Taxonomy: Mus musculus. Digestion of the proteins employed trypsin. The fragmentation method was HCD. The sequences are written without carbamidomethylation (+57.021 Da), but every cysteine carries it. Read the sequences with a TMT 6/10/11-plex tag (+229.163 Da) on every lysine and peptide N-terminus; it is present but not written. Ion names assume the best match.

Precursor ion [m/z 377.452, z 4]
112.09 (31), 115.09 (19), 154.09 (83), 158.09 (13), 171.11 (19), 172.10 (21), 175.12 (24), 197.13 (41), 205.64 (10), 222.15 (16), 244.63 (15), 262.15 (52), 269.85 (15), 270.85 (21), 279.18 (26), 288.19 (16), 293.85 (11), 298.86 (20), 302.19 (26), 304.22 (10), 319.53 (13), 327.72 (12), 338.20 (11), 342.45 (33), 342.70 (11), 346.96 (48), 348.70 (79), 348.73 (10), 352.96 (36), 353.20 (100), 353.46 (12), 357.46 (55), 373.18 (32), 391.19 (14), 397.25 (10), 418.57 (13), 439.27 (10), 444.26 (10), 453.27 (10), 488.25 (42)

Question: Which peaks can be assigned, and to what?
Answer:
| m/z | ion |
|---|---|
| 175.12 | y1 +R |
| 262.15 | y2 +S |
| 391.19 | y3 +E |
| 488.25 | y4 +P |
| 244.63 | y4++ |
| 222.15 | b2++ +GR |
| 348.73 | b4++ +PR |
| 158.09 | y1-NH3 |
| 373.18 | y3-H2O |
| 352.96 | parent-H3PO4++++ |
| 112.09 | imm R-NH3 |

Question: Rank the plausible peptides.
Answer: GRPRRS(ph)PESR
Probability correct: 99%

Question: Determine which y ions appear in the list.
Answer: y1, y2, y3 and y4.

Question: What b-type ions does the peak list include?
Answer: b2 and b4.